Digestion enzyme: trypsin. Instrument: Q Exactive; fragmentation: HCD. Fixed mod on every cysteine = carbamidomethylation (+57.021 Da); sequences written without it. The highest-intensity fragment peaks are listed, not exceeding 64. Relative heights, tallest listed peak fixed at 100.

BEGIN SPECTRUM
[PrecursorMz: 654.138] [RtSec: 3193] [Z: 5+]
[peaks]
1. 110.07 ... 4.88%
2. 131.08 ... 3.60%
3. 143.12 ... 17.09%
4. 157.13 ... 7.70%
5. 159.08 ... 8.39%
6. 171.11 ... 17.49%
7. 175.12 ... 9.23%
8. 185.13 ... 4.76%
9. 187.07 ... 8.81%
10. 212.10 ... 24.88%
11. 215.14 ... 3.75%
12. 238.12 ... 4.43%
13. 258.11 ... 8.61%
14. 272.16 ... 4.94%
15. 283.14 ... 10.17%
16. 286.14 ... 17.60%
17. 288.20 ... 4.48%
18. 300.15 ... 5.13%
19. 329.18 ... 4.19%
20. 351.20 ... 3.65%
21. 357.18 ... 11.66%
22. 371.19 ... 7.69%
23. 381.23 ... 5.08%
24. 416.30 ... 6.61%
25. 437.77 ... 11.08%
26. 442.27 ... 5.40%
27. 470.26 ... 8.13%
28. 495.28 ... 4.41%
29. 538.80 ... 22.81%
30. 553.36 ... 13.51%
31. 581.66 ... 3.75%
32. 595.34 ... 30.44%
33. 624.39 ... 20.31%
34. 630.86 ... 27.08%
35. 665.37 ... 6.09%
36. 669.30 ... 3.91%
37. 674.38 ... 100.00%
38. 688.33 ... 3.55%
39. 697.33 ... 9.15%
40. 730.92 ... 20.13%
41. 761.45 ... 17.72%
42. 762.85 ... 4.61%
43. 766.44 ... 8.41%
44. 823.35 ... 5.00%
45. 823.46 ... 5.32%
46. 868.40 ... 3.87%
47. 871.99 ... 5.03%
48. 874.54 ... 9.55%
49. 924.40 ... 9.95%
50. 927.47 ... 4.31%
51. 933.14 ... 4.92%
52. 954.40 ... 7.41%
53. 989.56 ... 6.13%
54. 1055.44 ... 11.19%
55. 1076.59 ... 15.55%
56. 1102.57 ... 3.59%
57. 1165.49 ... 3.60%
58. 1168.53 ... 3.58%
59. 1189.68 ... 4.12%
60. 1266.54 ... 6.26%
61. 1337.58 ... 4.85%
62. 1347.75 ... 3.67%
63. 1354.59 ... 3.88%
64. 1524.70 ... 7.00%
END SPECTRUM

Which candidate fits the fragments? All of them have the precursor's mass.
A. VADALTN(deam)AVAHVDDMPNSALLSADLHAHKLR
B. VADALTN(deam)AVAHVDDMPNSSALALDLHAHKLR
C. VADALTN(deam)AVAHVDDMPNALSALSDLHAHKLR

VADALTN(deam)AVAHVDDMPNALSALSDLHAHKLR, choice C.

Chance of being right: 0.85
Fragment annotation:
175.12,y1+
288.20,y2+
416.30,y3+
553.36,y4+
624.39,y5+
761.45,y6+
381.23,y6++
874.54,y7+
437.77,y7++
989.56,y8+
495.28,y8++
1076.59,y9+
538.80,y9++
1189.68,y10+
595.34,y10++
630.86,y11++
1347.75,y12+
674.38,y12++
730.92,y13++
766.44,y14++
823.46,y15++
871.99,y16++
581.66,y16+++
933.14,y26+++
171.11,b2+
286.14,b3+
357.18,b4+
470.26,b5+
927.47,b10+
697.33,b14++
1524.70,b15+
762.85,b15++
868.40,b17++
665.37,y12-H2O++
688.33,b14-H2O++
143.12,a2+
329.18,a4+
442.27,a5+
131.08,internal-SA-CO
157.13,internal-AL-CO
159.08,internal-SA
185.13,internal-AL
187.07,internal-AD
212.10,internal-PN
215.14,internal-LT
258.11,internal-ADA
272.16,internal-ALS
283.14,internal-PNA
300.15,internal-DAL
371.19,internal-ADAL
110.07,immonium H